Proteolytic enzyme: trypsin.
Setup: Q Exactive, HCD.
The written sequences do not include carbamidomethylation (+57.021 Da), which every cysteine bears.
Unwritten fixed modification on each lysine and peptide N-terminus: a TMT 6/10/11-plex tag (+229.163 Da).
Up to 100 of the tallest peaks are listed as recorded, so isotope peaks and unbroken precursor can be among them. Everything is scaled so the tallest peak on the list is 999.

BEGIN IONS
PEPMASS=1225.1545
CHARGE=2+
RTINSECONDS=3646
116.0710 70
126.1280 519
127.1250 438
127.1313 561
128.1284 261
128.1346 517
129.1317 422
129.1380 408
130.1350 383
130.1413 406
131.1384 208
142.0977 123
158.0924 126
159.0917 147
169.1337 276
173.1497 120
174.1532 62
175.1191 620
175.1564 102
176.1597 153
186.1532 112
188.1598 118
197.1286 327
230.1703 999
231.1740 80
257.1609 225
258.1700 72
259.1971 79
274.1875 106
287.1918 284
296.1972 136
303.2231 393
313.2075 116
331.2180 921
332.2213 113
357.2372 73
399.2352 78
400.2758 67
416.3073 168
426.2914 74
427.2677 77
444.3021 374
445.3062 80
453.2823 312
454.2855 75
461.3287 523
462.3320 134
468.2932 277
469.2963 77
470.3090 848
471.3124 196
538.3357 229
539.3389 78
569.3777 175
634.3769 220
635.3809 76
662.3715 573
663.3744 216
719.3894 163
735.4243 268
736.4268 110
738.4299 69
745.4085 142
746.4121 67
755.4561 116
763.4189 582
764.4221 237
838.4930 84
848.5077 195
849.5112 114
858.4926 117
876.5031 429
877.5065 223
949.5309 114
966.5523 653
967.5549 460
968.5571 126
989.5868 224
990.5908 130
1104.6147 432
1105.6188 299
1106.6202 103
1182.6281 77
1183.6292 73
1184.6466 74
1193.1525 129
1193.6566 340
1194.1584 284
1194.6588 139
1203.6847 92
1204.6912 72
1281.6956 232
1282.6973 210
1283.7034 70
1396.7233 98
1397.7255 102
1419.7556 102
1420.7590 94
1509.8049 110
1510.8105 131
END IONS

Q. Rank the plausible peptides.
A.
1) TLW[Dioxidation]TILDVTDQM[Oxidation]WVPVVR | 90%

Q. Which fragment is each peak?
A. 126.1280 is tag reporter | 127.1250 is tag reporter | 127.1313 is tag reporter | 128.1284 is tag reporter | 128.1346 is tag reporter | 129.1317 is tag reporter | 129.1380 is tag reporter | 130.1350 is tag reporter | 130.1413 is tag reporter | 131.1384 is tag reporter | 158.0924 is y(1)-NH3+ | 159.0917 is immonium W | 169.1337 is internal VP-CO | 175.1191 is y(1)+ | 197.1286 is internal VP | 230.1703 is intact tag | 231.1740 is intact tag isotope | 257.1609 is y(2)-NH3+ | 274.1875 is y(2)+ | 296.1972 is internal VPV | 303.2231 is a(1)+ | 331.2180 is b(1)+ | 332.2213 is b(1)+ isotope | 416.3073 is a(2)+ | 426.2914 is b(2)-H2O+ | 444.3021 is b(2)+ | 445.3062 is b(2)+ isotope | 453.2823 is y(4)-NH3+ | 454.2855 is y(4)-NH3+ isotope | 470.3090 is y(4)+ | 471.3124 is y(4)+ isotope | 569.3777 is y(5)+ | 634.3769 is a(3)+ | 635.3809 is a(3)+ isotope | 662.3715 is b(3)+ | 663.3744 is b(3)+ isotope | 735.4243 is a(4)+ | 736.4268 is a(4)+ isotope | 738.4299 is y(6)-NH3+ | 745.4085 is b(4)-H2O+ | 746.4121 is b(4)-H2O+ isotope | 755.4561 is y(6)+ | 763.4189 is b(4)+ | 764.4221 is b(4)+ isotope | 838.4930 is y(7)-CH4SO+ | 848.5077 is a(5)+ | 849.5112 is a(5)+ isotope | 858.4926 is b(5)-H2O+ | 876.5031 is b(5)+ | 877.5065 is b(5)+ isotope | 966.5523 is y(8)-CH4SO+ | 967.5549 is y(8)-CH4SO+ isotope | 968.5571 is y(8)-CH4SO+ 2nd isotope | 989.5868 is b(6)+ | 990.5908 is b(6)+ isotope | 1104.6147 is b(7)+ | 1105.6188 is b(7)+ isotope | 1106.6202 is b(7)+ 2nd isotope | 1182.6281 is y(10)-CH4SO+ | 1183.6292 is y(10)-CH4SO+ isotope | 1193.1525 is precursor-CH4SO++ | 1193.6566 is precursor-CH4SO++ isotope | 1194.1584 is precursor-CH4SO++ 2nd isotope | 1194.6588 is precursor-CH4SO++ 3rd isotope | 1203.6847 is b(8)+ | 1204.6912 is b(8)+ isotope | 1281.6956 is y(11)-CH4SO+ | 1282.6973 is y(11)-CH4SO+ isotope | 1283.7034 is y(11)-CH4SO+ 2nd isotope | 1396.7233 is y(12)-CH4SO+ | 1397.7255 is y(12)-CH4SO+ isotope | 1419.7556 is b(10)+ | 1420.7590 is b(10)+ isotope | 1509.8049 is y(13)-CH4SO+ | 1510.8105 is y(13)-CH4SO+ isotope

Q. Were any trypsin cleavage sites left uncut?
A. The peptide contains none.

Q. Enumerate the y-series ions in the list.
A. y1, y2, y4, y5 and y6.

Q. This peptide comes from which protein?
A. Phosphoglycerate mutase 2 (Pgam2, O70250), residues 66 to 83.